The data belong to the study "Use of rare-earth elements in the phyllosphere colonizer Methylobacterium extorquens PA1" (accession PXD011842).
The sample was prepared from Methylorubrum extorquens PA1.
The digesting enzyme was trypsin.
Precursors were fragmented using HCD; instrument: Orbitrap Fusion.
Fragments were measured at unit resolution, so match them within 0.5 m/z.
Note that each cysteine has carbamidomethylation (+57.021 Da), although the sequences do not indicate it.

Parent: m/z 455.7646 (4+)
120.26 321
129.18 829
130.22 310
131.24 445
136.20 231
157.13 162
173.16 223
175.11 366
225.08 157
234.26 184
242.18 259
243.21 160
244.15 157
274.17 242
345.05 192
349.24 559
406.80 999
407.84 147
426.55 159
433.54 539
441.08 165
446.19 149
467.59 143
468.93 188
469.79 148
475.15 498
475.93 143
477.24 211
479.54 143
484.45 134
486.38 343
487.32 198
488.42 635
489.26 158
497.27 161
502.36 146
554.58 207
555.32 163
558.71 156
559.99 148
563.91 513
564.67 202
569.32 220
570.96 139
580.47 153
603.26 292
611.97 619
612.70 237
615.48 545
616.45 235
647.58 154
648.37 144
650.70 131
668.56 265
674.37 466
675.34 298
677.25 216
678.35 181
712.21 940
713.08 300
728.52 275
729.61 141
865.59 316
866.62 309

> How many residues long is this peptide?
Residue count: 16.

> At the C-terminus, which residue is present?
That is arginine (R).

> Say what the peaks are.
157.13 -> y1-H2O | 175.11 -> y1 | 242.18 -> b2 | 274.17 -> y2 | 433.54 -> y7^2+ | 475.15 -> y12^3+ | 486.38 -> y4 | 497.27 -> y8^2+ | 555.32 -> y9^2+ | 611.97 -> y10^2+ | 615.48 -> y5 | 616.45 -> y5 13C | 668.56 -> y11^2+ | 712.21 -> y12^2+ | 728.52 -> y6 | 729.61 -> y6 13C | 865.59 -> y7

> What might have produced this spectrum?
LQGVSINDKHIEVIVR
Confidence in the match: confident